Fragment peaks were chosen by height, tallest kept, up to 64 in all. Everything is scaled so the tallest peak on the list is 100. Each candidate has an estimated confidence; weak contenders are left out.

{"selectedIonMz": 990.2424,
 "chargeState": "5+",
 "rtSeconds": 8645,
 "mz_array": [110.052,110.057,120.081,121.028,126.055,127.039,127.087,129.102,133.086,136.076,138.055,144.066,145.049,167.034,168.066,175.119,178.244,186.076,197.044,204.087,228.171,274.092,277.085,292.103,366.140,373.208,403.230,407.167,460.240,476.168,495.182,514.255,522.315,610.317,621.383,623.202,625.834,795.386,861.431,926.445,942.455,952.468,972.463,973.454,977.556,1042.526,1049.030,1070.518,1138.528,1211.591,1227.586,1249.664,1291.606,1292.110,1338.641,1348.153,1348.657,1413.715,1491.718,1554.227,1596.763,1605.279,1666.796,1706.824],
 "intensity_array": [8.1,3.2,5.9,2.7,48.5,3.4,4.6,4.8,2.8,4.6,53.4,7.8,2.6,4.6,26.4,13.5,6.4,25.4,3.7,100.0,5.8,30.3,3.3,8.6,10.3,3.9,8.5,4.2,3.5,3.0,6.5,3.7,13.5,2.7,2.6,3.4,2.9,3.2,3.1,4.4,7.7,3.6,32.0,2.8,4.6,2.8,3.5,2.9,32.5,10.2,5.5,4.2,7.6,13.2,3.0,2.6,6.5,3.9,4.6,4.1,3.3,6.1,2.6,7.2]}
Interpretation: no peptide assigned

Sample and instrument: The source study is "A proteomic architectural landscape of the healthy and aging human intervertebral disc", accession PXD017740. The origin of the sample is Homo sapiens. Sample details: material: intervertebral disc; extract: 4M guanidine hydrochloride extract, tryptic peptides; fraction: high pH reversed-phase fraction 2. The enzyme used for digestion was trypsin. The fragmentation method was HCD, and the measurements were made on Orbitrap Fusion Lumos.